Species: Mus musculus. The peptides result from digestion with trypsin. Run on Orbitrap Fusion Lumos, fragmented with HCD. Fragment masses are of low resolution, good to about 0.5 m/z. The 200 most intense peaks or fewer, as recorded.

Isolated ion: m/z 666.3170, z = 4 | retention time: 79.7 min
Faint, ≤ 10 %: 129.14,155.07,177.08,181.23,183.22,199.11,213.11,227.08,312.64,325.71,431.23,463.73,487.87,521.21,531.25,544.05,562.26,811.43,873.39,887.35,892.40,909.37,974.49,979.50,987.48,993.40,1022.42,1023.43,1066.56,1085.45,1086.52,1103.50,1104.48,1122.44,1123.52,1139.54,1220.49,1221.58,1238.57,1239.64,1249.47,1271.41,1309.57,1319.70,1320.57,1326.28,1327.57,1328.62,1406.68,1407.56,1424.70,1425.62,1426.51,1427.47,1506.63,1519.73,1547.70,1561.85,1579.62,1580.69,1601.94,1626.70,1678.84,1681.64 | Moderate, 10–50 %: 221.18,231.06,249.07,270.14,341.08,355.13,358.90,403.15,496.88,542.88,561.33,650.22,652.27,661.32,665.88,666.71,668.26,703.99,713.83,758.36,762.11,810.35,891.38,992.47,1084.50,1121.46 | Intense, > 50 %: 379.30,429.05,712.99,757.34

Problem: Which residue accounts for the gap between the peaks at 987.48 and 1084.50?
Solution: Here the gap is 97.02, a match for proline (P) with its residue mass of 97.05.

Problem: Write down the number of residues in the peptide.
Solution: It contains 25 residues.

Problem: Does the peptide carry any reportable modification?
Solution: None to report.

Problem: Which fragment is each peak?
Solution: 177.08 [y2], 403.15 [y4], 531.25 [y5], 757.34 [y7], 379.30 [y7++], 987.48 [y9], 1084.50 [y10], 542.88 [y10++], 1327.57 [y13], 1424.70 [y14], 712.99 [y14++], 762.11 [y15++], 249.07 [b2], 810.35 [b7], 909.37 [b8], 1139.54 [b10], 1238.57 [b11], 703.99 [y14-H2O++], 231.06 [b2-H2O], 431.23 [b4-H2O], 661.32 [b6-H2O], 891.38 [b8-H2O], 1220.49 [b11-H2O], 221.18 [a2], 992.47 [y19++ or b9-H2O], 1121.46 [b10-H2O or b21-H2O++], 758.36 [y7 iso1], 811.43 [b7 iso1], 892.40 [b8-H2O iso1], 1085.45 [y10 iso1], 1221.58 [b11-H2O iso1], 1328.62 [y13 iso1], 1425.62 [y14 iso1]

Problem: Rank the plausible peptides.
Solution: TFTVTEMVTEVPGDAPTEPEKPEAS
Confidence: 0.99

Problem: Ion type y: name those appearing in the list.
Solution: y2, y4, y5, y7, y9, y10, y13, y14 and y15.

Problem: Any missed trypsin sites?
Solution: The peptide contains none.

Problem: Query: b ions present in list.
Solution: b2, b7, b8, b10 and b11.